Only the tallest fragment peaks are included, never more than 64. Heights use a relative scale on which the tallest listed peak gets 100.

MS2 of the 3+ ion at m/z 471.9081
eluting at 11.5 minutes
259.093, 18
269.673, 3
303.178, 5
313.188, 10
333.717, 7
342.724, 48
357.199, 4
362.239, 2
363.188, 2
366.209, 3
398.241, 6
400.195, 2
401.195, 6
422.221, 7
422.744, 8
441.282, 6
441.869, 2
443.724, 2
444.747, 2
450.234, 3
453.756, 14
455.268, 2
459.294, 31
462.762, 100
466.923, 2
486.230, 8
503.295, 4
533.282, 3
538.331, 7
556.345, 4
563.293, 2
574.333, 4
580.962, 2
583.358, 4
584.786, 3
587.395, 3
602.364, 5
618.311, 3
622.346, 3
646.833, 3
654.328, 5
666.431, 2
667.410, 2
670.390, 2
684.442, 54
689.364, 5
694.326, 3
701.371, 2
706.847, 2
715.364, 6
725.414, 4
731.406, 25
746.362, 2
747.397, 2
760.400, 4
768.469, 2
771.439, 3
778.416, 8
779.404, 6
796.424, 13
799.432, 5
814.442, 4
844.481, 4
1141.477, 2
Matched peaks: [(303.18, "y2"), (363.19, "b7^2"), (486.23, "b4"), (503.30, "y4"), (574.33, "y5"), (654.33, "b6"), (689.36, "y6"), (760.40, "y7")]
Top candidate: REEAPAADASLQR
Certainty: 90%
PTMs: none
Monoisotopic mass: 1412.7008 Da
Backbone bonds with an ion: 6 of 12
From protein: Polyketide synthase type I (MXAN_3621, Q1D6B5)
Position in protein: 1064-1076
Neutral mass: 1412.702 Da

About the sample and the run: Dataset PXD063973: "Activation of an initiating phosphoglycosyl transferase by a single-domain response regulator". The sample under study is from Myxococcus xanthus DK 1622. The sample: strain: DK1622 background; material: cells. Proteolysis: trypsin. Instrument = Orbitrap Exploris 480; fragmentation = HCD.